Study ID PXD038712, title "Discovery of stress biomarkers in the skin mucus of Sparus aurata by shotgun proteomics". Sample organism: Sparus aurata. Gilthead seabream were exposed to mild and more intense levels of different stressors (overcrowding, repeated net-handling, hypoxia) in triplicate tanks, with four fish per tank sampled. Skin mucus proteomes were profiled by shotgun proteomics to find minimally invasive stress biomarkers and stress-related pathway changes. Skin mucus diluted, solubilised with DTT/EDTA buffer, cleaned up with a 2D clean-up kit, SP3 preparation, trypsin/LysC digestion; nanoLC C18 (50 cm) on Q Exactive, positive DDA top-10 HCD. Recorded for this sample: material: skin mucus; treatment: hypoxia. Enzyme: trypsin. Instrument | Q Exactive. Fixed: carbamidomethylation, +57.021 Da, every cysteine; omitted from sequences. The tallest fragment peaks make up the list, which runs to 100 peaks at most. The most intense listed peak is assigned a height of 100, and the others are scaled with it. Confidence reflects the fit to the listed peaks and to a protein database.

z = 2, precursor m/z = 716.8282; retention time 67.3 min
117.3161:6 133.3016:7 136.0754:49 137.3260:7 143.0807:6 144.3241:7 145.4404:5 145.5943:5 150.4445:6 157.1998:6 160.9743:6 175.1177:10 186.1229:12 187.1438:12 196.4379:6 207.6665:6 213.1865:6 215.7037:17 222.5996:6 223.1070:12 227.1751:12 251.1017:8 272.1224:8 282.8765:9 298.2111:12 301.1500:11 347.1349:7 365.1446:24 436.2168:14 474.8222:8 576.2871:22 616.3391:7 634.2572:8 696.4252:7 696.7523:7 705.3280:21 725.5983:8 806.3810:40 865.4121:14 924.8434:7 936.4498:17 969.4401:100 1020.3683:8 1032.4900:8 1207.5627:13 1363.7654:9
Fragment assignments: [(175.1177, "y1"), (576.2871, "y4"), (705.3280, "y5"), (806.3810, "y6"), (969.4401, "y7"), (251.1017, "b2"), (365.1446, "b3"), (347.1349, "b3-H2O"), (223.1070, "a2"), (301.1500, "internal SNV"), (136.0754, "immonium Y")]
Proposed peptide: YSNVYTEWSQR
Assignment confidence: 0.99
Modifications: none
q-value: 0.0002
Protein match: Acylamino-acid-releasing enzyme (apeh, A0A671UZN5)
Protein positions: 64-74
Taxon: Sparus aurata
Measured neutral mass: 1431.642 Da
Apparently also in the isolation window: LLAAEAAAVGYNDR (2+, m/z 717.37): b2 227.1751, b3 298.2111, y8 865.4121, y9 936.4498, y12 1207.5627